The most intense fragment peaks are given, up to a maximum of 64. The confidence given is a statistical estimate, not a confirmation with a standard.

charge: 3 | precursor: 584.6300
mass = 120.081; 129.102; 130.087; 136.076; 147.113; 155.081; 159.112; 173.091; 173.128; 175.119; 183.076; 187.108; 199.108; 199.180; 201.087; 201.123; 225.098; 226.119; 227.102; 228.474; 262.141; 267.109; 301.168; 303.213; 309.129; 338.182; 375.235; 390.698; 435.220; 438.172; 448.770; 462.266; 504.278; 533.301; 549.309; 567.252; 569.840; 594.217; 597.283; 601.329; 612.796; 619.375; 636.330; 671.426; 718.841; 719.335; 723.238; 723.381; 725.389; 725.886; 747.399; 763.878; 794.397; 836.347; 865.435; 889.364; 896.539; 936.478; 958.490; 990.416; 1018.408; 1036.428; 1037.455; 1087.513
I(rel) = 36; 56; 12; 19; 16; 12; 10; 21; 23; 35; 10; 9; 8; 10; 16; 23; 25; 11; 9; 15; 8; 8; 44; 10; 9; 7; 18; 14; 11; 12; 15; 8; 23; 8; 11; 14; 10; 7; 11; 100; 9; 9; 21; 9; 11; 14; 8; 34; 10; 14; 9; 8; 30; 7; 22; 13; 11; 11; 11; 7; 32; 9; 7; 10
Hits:
* VTVGDAATTAAASSSSVTR (99%)
Modified residues: none | Monoisotopic mass: 1750.8697 Da | Precursor error: -0.9 ppm | Bond coverage: 8 of 18 | Organism: Homo sapiens | Stretches of unproven order: V1-T2, V3-T9, A12-S13, V17-T18
Assignments: {"175.119": "y1", "375.235": "y3", "462.266": "y4", "636.330": "y6", "794.397": "y8", "865.435": "y9", "936.478": "y10", "201.123": "b2", "958.490": "b11", "173.128": "a2"}

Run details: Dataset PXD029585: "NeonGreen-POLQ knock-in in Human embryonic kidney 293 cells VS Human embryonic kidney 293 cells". The sample material stems from Homo sapiens. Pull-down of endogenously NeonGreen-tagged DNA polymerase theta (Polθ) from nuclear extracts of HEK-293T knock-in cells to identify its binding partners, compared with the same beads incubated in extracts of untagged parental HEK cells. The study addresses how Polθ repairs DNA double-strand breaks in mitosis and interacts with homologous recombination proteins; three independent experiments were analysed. Recorded for this sample: strain: HEK-293T; material: nuclear extract; extract: mNeonGreen-Trap immunoprecipitation. Peptides were generated by digestion with trypsin. Fragmentation: HCD; instrument: Orbitrap Exploris 480.